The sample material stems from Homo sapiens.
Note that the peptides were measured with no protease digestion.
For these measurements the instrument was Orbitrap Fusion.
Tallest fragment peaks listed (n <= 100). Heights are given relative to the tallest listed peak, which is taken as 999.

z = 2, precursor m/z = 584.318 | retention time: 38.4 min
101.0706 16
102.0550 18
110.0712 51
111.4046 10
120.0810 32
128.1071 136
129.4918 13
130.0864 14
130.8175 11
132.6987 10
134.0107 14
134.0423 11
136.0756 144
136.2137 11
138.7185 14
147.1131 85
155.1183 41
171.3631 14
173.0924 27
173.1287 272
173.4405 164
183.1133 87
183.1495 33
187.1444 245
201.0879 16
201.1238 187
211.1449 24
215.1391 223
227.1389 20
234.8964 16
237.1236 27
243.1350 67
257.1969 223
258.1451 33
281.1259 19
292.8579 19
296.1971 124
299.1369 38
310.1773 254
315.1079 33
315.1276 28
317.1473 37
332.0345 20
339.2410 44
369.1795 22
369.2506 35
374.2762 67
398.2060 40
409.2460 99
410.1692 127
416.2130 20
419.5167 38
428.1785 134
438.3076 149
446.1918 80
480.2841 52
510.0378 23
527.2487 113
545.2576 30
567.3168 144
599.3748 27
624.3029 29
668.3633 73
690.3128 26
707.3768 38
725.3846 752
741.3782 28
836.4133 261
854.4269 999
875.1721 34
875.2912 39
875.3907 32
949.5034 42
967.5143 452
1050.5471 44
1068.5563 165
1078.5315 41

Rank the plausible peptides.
{"VTIEGTSAVYK": 0.99}

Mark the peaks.
Imm-E at 102.0550; y1-NH3 at 130.0864; Imm-Y at 136.0756; y1 at 147.1131; a2 at 173.1287; b2-H2O at 183.1133; int. TI-CO at 187.1444; b2 at 201.1238; int. TI at 215.1391; int. IE at 243.1350; int. SAV at 258.1451; b3-H2O at 296.1971; y2 at 310.1773; int. GTSA at 317.1473; y3 at 409.2460; y4 at 480.2841; y5 at 567.3168; y6 at 668.3633; y7-H2O at 707.3768; y7 at 725.3846; b8-H2O at 741.3782; y8-H2O at 836.4133; y8 at 854.4269; y9-H2O at 949.5034; y9 at 967.5143; y10-H2O at 1050.5471; y10 at 1068.5563

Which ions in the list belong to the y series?
y1, y2, y3, y4, y5, y6, y7, y8, y9 and y10.

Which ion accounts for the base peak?
Ion: y8. m/z: 854.4269. Corresponds to the last 8 residues (EGTSAVYK), charge 1+.

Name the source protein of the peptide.
Mediator of RNA polymerase II transcription subunit 1 (MED1, Q15648), residues 257 to 267.